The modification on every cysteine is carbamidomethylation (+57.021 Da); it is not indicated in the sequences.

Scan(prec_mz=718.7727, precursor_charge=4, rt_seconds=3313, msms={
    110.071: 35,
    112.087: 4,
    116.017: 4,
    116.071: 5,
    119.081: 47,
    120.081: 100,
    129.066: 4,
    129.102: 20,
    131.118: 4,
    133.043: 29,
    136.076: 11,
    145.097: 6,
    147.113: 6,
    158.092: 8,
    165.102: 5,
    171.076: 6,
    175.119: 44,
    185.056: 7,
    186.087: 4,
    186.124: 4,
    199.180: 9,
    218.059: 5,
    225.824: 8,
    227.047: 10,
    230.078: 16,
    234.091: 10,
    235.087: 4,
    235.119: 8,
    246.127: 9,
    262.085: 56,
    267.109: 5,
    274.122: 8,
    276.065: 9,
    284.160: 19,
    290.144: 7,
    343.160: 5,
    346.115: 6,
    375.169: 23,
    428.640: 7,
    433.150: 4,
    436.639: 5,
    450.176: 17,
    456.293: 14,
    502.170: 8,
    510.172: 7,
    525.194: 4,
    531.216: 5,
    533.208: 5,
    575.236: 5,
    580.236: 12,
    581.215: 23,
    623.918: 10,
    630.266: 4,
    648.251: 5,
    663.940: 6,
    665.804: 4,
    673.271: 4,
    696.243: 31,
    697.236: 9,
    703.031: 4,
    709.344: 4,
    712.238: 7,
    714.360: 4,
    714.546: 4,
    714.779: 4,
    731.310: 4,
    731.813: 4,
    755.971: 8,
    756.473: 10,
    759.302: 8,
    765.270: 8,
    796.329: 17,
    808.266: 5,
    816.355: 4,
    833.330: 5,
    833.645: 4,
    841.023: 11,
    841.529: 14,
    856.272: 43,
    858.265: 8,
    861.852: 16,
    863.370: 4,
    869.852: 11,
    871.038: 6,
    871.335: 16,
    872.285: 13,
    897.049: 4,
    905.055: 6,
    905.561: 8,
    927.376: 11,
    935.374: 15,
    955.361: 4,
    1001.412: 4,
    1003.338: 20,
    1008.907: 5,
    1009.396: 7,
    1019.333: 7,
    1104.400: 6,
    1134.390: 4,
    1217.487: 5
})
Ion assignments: 110.071 is Imm-H | 112.087 is Imm-R-NH3 | 120.081 is Imm-F | 133.043 is Imm-C(cam) | 158.092 is y1-NH3 | 175.119 is y1 | 186.087 is internal GQ | 218.059 is internal CG | 234.091 is a2 | 235.119 is internal PH | 246.127 is internal CI-CO | 262.085 is b2 | 267.109 is internal HE | 274.122 is internal CI | 276.065 is internal CD | 290.144 is y2 | 346.115 is internal CGQ | 375.169 is b3 | 428.640 is y6++ | 433.150 is y3-NH3 | 450.176 is y3 | 502.170 is y7++ | 525.194 is internal HEEE | 533.208 is internal HHEE | 580.236 is b14+++ | 581.215 is y4 | 623.918 is b15+++ | 630.266 is internal PHHEE | 696.243 is y5 | 731.813 is b12++ | 759.302 is internal PHHEEE | 796.329 is b13++ | 856.272 is y6 | 869.852 is b14++ | 935.374 is b15++ | 1003.338 is y7 | 1008.907 is b16++ | 1134.390 is y8
Ranking:
1. TCIICGQPHHEEEM[+15.9949]MFCDMCDR, 60%
2. TCIICGQPHHEEEMM[+15.9949]FCDMCDR, 40%
Too few site-determining ions to place the modification firmly.
Species: Homo sapiens | Measured neutral mass: 2871.062 Da

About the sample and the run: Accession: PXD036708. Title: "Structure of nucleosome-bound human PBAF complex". The sample was taken from Homo sapiens. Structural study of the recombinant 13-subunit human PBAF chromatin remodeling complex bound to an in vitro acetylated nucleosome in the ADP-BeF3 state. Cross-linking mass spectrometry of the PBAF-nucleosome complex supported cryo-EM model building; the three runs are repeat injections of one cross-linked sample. Sample details: strain: Expi293F; material: purified recombinant PBAF complex bound to acetylated nucleosome; treatment: DSS cross-linking with ADP-BeF3. The digestion used trypsin. MS2 spectra: HCD, acquired on Q Exactive.